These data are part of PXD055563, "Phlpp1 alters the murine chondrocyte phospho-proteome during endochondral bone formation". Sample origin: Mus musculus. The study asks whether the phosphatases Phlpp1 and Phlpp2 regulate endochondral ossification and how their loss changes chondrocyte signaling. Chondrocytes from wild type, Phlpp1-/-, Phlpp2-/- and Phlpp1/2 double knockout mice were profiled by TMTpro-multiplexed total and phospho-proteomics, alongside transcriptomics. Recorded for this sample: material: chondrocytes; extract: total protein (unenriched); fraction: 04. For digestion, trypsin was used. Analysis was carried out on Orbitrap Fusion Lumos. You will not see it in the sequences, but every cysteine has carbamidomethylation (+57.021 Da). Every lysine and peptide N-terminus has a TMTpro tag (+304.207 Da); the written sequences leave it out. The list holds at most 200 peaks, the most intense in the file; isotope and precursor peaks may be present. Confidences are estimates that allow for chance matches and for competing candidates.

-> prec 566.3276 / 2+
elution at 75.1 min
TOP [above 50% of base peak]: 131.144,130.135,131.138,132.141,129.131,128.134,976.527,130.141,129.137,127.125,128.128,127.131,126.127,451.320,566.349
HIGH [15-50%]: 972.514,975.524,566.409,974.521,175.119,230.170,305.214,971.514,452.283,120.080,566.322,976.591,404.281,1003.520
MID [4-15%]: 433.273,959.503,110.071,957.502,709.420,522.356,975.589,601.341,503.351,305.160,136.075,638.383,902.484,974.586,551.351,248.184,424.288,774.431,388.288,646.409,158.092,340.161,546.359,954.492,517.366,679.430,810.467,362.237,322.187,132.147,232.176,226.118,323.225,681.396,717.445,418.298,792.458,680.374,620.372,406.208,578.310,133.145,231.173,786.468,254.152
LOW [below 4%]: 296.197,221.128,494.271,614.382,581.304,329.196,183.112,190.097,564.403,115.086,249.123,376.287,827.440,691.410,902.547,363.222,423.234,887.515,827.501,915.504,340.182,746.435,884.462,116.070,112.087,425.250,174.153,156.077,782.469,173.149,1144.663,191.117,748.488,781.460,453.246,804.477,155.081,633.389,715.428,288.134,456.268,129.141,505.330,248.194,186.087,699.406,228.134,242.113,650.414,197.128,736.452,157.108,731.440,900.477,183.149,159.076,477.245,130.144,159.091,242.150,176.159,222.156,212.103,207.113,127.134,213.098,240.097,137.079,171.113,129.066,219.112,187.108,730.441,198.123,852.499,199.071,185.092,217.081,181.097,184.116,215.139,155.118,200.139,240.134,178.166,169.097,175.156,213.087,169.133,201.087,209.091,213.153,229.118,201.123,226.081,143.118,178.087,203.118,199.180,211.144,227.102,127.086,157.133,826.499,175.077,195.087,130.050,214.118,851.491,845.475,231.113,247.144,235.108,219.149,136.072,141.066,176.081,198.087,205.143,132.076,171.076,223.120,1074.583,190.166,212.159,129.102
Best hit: FVSATFR - 0.99
Elemental formula: C47[13C]7H83N11[15N]2O13; Backbone bonds with an ion: 6 of 6; Protein: Arsenite methyltransferase (As3mt, Q91WU5); Position in protein: 253-259; Species: Mus musculus; Order not fixed by the main ion series: none
Assigned peaks:
| m/z | ion |
|---|---|
| 112.09 | Imm-R-NH3 |
| 120.08 | Imm-F |
| 126.13 | reporter |
| 127.13 | reporter |
| 127.13 | reporter |
| 127.13 | reporter |
| 128.13 | reporter |
| 128.13 | reporter |
| 129.13 | reporter |
| 129.14 | reporter |
| 129.14 | reporter |
| 130.14 | reporter |
| 130.14 | reporter |
| 130.14 | reporter |
| 131.14 | reporter |
| 131.14 | reporter |
| 132.14 | reporter |
| 132.15 | reporter |
| 133.15 | reporter |
| 157.11 | y_1-H2O |
| 158.09 | y_1-NH3 |
| 175.12 | y_1 |
| 305.16 | y_2-NH3 |
| 305.21 | cleaved tag |
| 322.19 | y_2 |
| 406.21 | y_3-NH3 |
| 423.23 | y_3 |
| 424.29 | a_1 |
| 452.28 | b_1 |
| 477.25 | y_4-NH3 |
| 494.27 | y_4 |
| 551.35 | b_2 |
| 581.30 | y_5 |
| 620.37 | b_3-H2O |
| 638.38 | b_3 |
| 680.37 | y_6 |
| 691.41 | b_4-H2O |
| 709.42 | b_4 |
| 782.47 | a_5 |
| 792.46 | b_5-H2O |
| 810.47 | b_5 |